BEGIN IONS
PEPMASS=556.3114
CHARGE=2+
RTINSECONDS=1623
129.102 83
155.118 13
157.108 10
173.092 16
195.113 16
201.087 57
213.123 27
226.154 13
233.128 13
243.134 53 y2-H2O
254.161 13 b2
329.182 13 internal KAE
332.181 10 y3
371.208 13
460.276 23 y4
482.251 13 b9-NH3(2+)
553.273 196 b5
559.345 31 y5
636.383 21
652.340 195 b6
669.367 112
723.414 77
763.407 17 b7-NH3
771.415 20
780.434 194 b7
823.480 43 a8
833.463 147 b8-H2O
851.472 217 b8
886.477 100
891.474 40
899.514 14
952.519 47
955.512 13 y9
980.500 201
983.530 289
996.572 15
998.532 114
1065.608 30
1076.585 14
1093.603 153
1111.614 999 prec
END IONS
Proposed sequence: RPSPDVKAEL
Posterior probability: 0.99
Also possible: -
PTMs: none
Calculated monoisotopic mass: 1110.6033 Da
Share of listed intensity explained: 59%
Taxon: Homo sapiens
Order taken from the database: S3-D5, E9-L10
Looks chimeric with: KPYSGPRLPP (2+, m/z 556.32): y2 213.123, b2 226.154, y6 636.383, y7 723.414, y8 886.477, b8 899.514, y9 983.530

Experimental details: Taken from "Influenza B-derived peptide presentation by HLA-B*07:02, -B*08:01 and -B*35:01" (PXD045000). The sample was taken from Homo sapiens. The study identifies influenza B virus peptides presented by HLA-B*07:02, -B*08:01 and -B*35:01, using C1R B-lymphoblastoid cells transfected with each allele, infected with influenza B or left uninfected, and profiling HLA class I immunopeptidomes. This deposit holds the uninfected C1R.B*07:02 and C1R.B*35:01 samples, each split into 9 peptide fraction pools. Experimental condition: strain: C1R.B*07:02; material: B-lymphoblastoid cells; genotype: transfected with HLA-B*07:02; treatment: uninfected; extract: HLA class I peptides immunopurified with W6/32 antibody; fraction: pool 2. Data were acquired on peptides that had not been treated with a protease. Acquired on Q Exactive.